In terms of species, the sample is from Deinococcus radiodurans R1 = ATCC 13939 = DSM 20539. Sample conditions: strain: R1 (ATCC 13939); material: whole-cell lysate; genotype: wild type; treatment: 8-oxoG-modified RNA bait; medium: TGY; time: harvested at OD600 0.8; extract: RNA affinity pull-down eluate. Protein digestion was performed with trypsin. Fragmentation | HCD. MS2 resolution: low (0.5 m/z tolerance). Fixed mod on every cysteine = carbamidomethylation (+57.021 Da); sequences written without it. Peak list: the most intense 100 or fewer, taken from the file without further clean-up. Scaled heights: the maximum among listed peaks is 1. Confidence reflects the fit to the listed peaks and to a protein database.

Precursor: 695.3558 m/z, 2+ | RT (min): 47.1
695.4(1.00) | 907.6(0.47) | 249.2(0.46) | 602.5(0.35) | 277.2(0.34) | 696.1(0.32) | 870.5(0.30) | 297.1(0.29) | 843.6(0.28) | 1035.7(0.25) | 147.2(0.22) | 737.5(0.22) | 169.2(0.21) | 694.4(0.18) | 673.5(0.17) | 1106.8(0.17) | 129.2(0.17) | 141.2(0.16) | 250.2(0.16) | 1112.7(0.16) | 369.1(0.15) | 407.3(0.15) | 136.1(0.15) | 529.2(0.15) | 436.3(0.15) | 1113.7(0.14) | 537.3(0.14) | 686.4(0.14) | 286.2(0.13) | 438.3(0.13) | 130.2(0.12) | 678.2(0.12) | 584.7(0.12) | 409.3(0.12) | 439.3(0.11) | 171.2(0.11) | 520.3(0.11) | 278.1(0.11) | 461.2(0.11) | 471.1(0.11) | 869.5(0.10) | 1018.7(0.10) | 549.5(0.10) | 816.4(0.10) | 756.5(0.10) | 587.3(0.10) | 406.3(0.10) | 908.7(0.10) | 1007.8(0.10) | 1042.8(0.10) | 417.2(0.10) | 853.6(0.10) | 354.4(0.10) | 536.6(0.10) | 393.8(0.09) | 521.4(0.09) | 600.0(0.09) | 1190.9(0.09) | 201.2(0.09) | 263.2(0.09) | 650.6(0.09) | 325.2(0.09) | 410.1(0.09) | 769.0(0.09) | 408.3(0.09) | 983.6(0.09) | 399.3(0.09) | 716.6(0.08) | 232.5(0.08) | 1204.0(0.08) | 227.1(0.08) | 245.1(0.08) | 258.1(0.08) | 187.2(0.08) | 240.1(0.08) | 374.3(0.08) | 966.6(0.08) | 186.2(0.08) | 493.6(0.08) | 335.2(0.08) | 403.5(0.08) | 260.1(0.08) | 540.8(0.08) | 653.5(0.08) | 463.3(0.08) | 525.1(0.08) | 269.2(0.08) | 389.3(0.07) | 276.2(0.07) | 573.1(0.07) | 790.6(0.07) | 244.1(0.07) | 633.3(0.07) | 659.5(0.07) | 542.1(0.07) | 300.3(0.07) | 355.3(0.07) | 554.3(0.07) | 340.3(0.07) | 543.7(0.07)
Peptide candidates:
1. VSPAQGISLM(+15.99)QDK: confident
Explained intensity: 19% | Protein match: Immunogenic protein (DR_1649, Q9RTV5) | Species: Deinococcus radiodurans
What each peak is:
y8 907.6
y11++ 602.5
y9 1035.7
y1 147.2
y6 737.5
y10 1106.8
y1-H2O 129.2
y4 537.3
y9-NH3 1018.7
y8 isotope 908.7
b9 853.6
y5 650.6
b10-NH3 983.6
b2 187.2
b7 653.5